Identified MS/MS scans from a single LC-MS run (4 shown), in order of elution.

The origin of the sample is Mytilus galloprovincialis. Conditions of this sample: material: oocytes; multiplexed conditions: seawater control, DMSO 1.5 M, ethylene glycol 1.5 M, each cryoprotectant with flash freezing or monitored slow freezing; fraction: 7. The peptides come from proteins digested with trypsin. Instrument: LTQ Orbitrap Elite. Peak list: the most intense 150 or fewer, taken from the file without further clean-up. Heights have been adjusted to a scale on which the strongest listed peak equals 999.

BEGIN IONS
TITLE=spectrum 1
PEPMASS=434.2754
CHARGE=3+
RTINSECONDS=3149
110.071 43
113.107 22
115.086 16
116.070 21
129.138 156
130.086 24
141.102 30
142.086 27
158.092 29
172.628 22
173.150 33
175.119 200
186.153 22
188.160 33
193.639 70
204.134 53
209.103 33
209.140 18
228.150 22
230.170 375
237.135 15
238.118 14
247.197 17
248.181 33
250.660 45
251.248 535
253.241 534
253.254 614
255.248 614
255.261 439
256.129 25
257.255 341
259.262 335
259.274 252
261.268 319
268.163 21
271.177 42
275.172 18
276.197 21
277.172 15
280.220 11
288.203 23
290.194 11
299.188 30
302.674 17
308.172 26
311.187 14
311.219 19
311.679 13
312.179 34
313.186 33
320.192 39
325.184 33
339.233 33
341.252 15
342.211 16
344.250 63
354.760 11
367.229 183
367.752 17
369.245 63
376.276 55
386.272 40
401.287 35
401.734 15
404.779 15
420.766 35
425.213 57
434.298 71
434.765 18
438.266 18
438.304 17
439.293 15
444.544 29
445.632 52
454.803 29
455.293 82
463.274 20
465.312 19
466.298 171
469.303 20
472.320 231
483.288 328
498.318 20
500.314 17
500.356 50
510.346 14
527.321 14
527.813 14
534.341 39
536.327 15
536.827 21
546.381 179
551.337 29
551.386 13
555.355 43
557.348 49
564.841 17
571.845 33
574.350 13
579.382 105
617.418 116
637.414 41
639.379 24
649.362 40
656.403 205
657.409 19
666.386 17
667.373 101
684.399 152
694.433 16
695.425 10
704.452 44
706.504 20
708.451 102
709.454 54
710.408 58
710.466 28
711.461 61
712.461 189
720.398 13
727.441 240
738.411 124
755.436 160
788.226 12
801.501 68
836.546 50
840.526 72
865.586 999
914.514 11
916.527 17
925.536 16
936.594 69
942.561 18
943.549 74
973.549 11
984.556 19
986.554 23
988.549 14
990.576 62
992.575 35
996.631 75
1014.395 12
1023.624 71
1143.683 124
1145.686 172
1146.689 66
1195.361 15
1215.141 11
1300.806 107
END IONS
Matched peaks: 129.138 reporter; 193.639 b1²⁺; 230.170 cleaved tag; 250.660 b2²⁺; 299.188 b3²⁺; 376.276 y1; 386.272 b1; 463.274 b7²⁺; 472.320 a2; 483.288 b2-NH3; 500.314 b2; 546.381 y3; 617.418 y4; 656.403 a4; 657.409 a4 M+1; 666.386 b4-H2O; 667.373 b4-NH3; 684.399 b4; 704.452 y5; 727.441 a5; 738.411 b5-NH3; 755.436 b5; 801.501 y6; 925.536 b7; 1300.806 precursor
Top hit: [+229.1629]-RNPSAIGK[+229.1629] - confident
Chemical formula: C51[13C]8H103N15[15N]2O15; Calculated mass: 1299.8029 Da; Backbone bonds with an ion: 6 of 7; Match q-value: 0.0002; Source protein: Receptor ligand binding region domain-containing protein (MGAL_10B090622, A0A8B6HC44); Measured neutral mass: 1299.804 Da; Order not shown by the fragments: I6-G7

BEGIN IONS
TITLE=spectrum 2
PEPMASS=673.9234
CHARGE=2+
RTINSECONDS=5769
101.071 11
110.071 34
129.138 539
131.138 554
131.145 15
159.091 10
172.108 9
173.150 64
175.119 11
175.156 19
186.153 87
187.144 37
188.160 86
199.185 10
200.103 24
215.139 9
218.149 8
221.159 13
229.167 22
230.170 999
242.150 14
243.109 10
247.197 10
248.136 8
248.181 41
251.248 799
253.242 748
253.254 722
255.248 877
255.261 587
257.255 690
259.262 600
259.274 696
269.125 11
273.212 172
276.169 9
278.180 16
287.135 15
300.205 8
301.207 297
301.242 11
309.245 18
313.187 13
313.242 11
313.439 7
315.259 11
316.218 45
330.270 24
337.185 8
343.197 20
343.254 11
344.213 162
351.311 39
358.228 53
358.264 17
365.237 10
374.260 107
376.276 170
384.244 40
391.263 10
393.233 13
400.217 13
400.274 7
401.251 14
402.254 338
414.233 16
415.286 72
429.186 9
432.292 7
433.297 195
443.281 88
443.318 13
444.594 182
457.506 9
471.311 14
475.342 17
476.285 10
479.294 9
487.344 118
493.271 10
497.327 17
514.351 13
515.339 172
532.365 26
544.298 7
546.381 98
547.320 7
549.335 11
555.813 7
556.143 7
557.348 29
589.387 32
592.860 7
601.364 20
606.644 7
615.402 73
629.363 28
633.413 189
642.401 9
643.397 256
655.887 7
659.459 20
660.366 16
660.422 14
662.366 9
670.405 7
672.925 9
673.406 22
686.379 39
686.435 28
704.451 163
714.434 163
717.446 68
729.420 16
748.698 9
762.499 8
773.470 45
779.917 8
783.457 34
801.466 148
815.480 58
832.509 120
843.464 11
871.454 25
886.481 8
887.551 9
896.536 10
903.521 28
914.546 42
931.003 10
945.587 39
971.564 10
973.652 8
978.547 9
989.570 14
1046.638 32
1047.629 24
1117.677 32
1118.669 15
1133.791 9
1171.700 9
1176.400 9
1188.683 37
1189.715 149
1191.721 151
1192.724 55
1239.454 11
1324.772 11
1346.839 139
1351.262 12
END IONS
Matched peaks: 101.071 immonium Q; 129.138 reporter; 131.138 reporter; 131.145 reporter; 230.170 cleaved tag; 269.125 internal-QAS-H2O; 273.212 a1; 287.135 internal-QAS; 301.207 b1; 313.187 internal-IQA; 343.197 internal-TIQ; 344.213 y5-NH3²⁺; 358.264 y1-H2O; 374.260 a2; 376.276 y1; 384.244 b2-H2O; 400.217 internal-IQAS; 402.254 b2; 414.233 internal-TIQA; 415.286 y2-H2O; 433.297 y2; 487.344 a3; 497.327 b3-H2O; 515.339 b3; 546.381 y3; 615.402 y4-H2O; 633.413 y4; 643.397 b4; 686.435 y5-H2O; 704.451 y5; 714.434 b5; 773.470 a6; 783.457 b6-H2O; 801.466 b6; 815.480 y6-NH3; 832.509 y6; 896.536 b7-H2O; 914.546 b7; 945.587 y7; 971.564 b8; 1046.638 y8; 1346.839 precursor
Top hit: [+229.1629]-ATIQASLGK[+229.1629] - confident
Chemical formula: C54[13C]8H109N13[15N]2O17; Calculated mass: 1345.8335 Da; Backbone bonds with an ion: 8 of 8; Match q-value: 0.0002; Source protein: Vitellogenin domain-containing protein (MGAL_10B060088, A0A8B6F476); Measured neutral mass: 1345.832 Da; Order not shown by the fragments: none
Further peaks fit a co-eluting peptide: [+229.1629]-NVWGANVK[+229.1629] (2+, m/z 673.40): 443.281 b2; 475.342 y2; 589.387 y3; 629.363 b3; 660.422 y4; 686.379 b4; 717.446 y5; 903.521 y6

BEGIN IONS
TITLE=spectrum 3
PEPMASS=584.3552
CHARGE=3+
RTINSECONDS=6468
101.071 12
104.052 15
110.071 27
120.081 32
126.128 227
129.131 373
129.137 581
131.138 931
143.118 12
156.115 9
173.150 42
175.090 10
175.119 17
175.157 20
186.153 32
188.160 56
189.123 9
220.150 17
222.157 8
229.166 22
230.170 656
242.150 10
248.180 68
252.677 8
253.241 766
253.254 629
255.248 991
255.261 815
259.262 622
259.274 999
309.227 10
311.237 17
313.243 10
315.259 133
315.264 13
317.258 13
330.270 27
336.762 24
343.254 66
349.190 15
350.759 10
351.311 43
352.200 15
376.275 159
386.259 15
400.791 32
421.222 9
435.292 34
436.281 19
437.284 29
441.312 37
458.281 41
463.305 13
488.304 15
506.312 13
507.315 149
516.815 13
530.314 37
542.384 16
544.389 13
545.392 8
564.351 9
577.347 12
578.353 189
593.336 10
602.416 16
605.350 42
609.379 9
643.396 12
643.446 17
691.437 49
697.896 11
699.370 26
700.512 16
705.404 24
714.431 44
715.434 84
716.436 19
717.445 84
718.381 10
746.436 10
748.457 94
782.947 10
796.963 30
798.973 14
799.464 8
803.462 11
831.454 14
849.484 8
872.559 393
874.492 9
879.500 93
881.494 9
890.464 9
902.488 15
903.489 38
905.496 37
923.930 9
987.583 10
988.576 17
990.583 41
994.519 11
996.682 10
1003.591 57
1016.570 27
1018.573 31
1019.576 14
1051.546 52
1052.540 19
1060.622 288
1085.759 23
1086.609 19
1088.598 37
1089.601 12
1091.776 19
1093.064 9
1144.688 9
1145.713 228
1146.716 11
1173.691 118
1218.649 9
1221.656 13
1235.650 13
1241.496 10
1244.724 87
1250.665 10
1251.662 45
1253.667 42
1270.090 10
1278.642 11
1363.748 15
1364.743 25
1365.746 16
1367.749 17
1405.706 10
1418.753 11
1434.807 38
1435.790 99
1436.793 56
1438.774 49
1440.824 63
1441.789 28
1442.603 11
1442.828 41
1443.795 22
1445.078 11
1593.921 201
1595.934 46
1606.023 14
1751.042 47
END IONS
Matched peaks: 104.052 immonium M; 126.128 reporter; 129.131 reporter; 129.137 reporter; 131.138 reporter; 230.170 cleaved tag; 315.259 a1; 343.254 b1; 350.759 b2²⁺; 376.275 y1; 507.315 y2; 578.353 y3; 691.437 y4; 700.512 b2; 748.457 y5; 872.559 b4; 879.500 y6; 994.519 y7; 1003.591 b5; 1051.546 y8; 1060.622 b6; 1751.042 precursor
Top hit: [+229.1629]-IK[+229.1629]GDMGLAMK[+229.1629] - confident
Chemical formula: C69[13C]12H142N15[15N]3O19S2; Calculated mass: 1750.0454 Da; Backbone bonds with an ion: 9 of 9; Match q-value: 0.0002; Source protein: Hydroxysteroid dehydrogenase-like protein 2 (MGAL_10B011465, A0A8B6BVE0); Measured neutral mass: 1750.044 Da; Order not shown by the fragments: none

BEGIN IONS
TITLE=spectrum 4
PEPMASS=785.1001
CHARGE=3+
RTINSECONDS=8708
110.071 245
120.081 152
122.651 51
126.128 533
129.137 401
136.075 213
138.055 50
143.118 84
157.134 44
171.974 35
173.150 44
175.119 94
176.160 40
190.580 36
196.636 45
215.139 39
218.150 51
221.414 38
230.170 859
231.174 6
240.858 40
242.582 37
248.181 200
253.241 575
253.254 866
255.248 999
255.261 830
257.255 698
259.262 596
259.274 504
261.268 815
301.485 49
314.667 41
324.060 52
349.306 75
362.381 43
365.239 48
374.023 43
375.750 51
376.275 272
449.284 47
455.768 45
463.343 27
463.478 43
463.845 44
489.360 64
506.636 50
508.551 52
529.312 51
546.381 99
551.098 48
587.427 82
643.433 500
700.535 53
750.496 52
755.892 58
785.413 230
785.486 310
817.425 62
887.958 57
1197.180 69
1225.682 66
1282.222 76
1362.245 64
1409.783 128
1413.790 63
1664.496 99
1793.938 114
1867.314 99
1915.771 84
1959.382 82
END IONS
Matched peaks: 120.081 immonium F; 126.128 reporter; 129.137 reporter; 136.075 immonium Y; 230.170 cleaved tag; 231.174 cleaved tag M+1; 375.750 b2²⁺; 376.275 y1; 449.284 b3²⁺; 489.360 y2; 546.381 y3; 587.427 b1; 643.433 y4; 750.496 b2
Top hit: [+229.1629]-K[+229.1629]YFFEMGAYDPGLK[+229.1629] - probable
Chemical formula: C104[13C]12H172N19[15N]3O27S; Calculated mass: 2352.2797 Da; Backbone bonds with an ion: 7 of 13; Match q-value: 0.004; Source protein: Polypeptide N-acetylgalactosaminyltransferase (MGAL_10B046217, A0A8B6DJV6); Measured neutral mass: 2352.278 Da; Order not shown by the fragments: F4-D10